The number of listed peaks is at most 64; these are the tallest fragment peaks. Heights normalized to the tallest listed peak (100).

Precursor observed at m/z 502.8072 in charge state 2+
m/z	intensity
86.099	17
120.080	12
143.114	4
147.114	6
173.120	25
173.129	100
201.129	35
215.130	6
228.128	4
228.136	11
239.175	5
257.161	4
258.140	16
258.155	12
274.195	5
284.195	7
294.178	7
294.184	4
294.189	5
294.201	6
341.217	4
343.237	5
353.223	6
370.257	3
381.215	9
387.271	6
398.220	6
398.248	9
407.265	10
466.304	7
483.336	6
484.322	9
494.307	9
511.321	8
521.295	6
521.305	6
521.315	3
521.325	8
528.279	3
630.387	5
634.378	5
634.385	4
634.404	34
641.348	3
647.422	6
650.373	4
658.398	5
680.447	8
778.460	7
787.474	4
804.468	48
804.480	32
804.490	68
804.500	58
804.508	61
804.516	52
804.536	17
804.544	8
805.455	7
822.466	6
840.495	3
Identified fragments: y1 (147.114), y2 (294.184), y3 (407.265), y4 (521.305), y5 (634.385), y7 (804.500), b3 (258.140), b5 (484.322), y7-NH3 (787.474), b4-H2O (353.223), b5-H2O (466.304), b8-H2O (840.495), a2 (173.129), parent-NH3^2 (494.307), IGI internal (284.195), ILN internal (341.217), immonium L/I (86.099), immonium F (120.080)
Likeliest peptide: SIGILNIFK
ID confidence: 0.99
Modifications: none
Elemental formula: C48H81N11O12
Monoisotopic mass: 1003.6066 Da
Mass error: -6.7 ppm
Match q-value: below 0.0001
Source protein: Maestro heat-like repeat-containing protein family member 1 (MROH1, Q8NDA8)
Position in protein: 718-726
Protein's organism: Homo sapiens
Precursor neutral mass: 1003.600 Da

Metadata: Source species: Homo sapiens. Peptides were generated by digestion with trypsin. The instrument in this experiment was TripleTOF 5600.